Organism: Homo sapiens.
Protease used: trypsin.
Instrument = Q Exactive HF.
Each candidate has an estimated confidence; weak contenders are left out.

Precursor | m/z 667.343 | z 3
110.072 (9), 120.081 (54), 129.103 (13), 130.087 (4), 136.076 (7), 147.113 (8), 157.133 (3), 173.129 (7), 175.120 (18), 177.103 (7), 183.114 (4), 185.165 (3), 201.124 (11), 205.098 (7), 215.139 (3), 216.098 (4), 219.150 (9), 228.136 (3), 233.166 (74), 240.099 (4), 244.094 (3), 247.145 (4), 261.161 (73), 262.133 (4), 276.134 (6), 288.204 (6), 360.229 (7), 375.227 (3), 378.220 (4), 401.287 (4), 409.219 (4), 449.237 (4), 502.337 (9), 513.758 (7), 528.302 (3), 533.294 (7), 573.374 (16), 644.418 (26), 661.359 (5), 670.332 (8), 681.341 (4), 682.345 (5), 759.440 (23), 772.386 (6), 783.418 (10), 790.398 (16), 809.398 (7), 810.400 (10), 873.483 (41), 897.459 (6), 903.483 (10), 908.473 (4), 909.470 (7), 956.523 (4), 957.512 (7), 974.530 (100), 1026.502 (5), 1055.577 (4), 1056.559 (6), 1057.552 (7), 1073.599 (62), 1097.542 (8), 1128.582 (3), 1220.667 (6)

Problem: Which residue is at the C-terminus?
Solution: Lysine, i.e. K.

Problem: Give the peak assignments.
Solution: y1+ (147.113); y3+ (375.227); y5+ (533.294); y6+ (661.359); y7+ (790.398); y8+ (903.483); y9+ (974.530); b4+ (409.219); b6+ (670.332); b7+ (783.418); b8+ (897.459); b8++ (449.237); b9+ (1026.502); b9++ (513.758); b10+ (1097.542); y1-H2O+ (129.103); y1-NH3+ (130.087); y7-H2O+ (772.386); y9-H2O+ (956.523); imm. H (110.072); imm. F (120.081)

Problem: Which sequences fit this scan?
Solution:
  TGLHFNINEAIEQGTIDK | firm

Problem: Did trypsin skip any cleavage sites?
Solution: Missed sites: 0.

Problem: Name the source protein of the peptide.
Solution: Isoform 3 of Dystonin (DST, Q03001-3), residues 2397 to 2414.

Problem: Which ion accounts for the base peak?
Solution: Identity of m/z 974.530: y9+ - the last 9 residues (AIEQGTIDK), charge 1+.

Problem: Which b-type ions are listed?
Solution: b4, b6, b7, b8, b9 and b10.